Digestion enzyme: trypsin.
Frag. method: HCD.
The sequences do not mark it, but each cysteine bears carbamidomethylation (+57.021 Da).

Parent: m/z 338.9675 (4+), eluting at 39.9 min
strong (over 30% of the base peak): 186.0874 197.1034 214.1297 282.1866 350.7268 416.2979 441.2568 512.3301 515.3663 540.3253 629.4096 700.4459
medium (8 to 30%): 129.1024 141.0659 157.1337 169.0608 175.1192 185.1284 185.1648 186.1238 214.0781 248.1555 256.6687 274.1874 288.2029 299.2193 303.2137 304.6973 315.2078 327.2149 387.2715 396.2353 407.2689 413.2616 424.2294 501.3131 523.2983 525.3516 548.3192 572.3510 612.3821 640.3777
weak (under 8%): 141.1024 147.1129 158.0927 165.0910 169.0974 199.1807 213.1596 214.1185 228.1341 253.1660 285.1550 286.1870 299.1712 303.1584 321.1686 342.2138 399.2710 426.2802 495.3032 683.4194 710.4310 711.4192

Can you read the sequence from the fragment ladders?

Neutral mass 1351.841 Da (precursor m/z 338.9675, 4+).

y series, C-terminal residue first, counted from water plus a proton (19.018):
y1 147.1129: +128.0951 = K
y2 303.2137: +156.1008 = R
y3 416.2979: +113.0842 = L/I
y4 515.3663: +99.0684 = V
y5 629.4096: +114.0433 = N
y6 700.4459: +71.0363 = A
From the last y ion up to MH+: 652.40 = a gap, not read here

The b ladder begins at 1.007 (a proton) and is read from the N-terminus:
b2 214.1297: +213.1224 = a mass that would fit G + R, or N + V
b3 327.2149: +113.0852 = L/I
b4 441.2568: +114.0419 = N
b5 540.3253: +99.0685 = V

The complement of y 700.4459 lies 113.08 from b 540.3253: L/I

That gives <213.1224>LNVLANVLRK; these steps do not settle the rest. Mass does not tell L from I, so L stands for either.

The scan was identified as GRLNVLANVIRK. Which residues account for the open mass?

The gap of 213.1224 is GR, calculated 213.123.
Its calculated mass is 1351.841 Da, and the precursor gives 1351.841.

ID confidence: confident
Annotation: 129.1024 is y(1)-H2O, 147.1129 is y(1), 157.1337 is LA-CO internal, 158.0927 is AN-CO internal, 185.1284 is LA internal, 185.1648 is VL-CO internal, 186.0874 is AN internal, 186.1238 is NV-CO internal, 197.1034 is b(2)-NH3, 213.1596 is VL internal, 214.1185 is NV internal, 214.1297 is b(2), 228.1341 is LN internal, 285.1550 is ANV internal, 286.1870 is y(2)-NH3, 299.1712 is LAN internal, 299.2193 is a(3), 303.2137 is y(2), 315.2078 is y(5) 2+, 327.2149 is b(3), 342.2138 is y(6)-NH3 2+, 350.7268 is y(6) 2+, 399.2710 is y(3)-NH3, 407.2689 is y(7) 2+, 413.2616 is a(4), 416.2979 is y(3), 424.2294 is b(4)-NH3, 441.2568 is b(4), 512.3301 is a(5), 515.3663 is y(4), 523.2983 is b(5)-NH3, 540.3253 is b(5), 612.3821 is y(5)-NH3, 629.4096 is y(5), 683.4194 is y(6)-NH3, 700.4459 is y(6)